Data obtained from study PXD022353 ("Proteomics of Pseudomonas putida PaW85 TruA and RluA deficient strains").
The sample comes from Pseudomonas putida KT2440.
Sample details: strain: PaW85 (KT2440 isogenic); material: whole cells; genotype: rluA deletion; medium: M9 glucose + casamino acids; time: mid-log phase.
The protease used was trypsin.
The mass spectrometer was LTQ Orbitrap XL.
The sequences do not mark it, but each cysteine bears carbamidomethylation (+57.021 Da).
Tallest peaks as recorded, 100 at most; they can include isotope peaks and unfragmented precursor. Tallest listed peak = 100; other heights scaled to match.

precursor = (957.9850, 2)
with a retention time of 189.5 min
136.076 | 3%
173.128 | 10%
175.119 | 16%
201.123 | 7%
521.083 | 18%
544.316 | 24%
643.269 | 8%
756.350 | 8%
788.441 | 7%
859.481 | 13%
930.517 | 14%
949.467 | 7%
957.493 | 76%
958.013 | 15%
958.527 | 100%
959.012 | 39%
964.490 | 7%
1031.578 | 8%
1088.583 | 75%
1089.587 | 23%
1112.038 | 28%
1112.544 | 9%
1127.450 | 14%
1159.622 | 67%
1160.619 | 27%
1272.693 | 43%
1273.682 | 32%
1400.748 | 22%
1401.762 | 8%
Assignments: y1 at 175.119; y5 at 544.316; y7 at 788.441; y8 at 859.481; y9 at 930.517; y10 at 1031.578; y11 at 1088.583; y12 at 1159.622; y13 at 1272.693; y14 at 1400.748; b7 at 643.269; b8 at 756.350; p-NH3^2 at 949.467; y11 isotope at 1089.587; y12 isotope at 1160.619; y14 isotope at 1401.762
Candidates:
1. ADEAGAQLAGTAAMIGALQR | high
Precursor mass error: -3.9 ppm; Intensity explained: 51%; Protein match: Protease HtpX (htpX, Q88LQ8); Residues: 227-246; Protein's organism: Pseudomonas putida; Precursor neutral mass: 1913.955 Da; Order not fixed by the main ion series: A1-A6, M14-I15, G16-Q19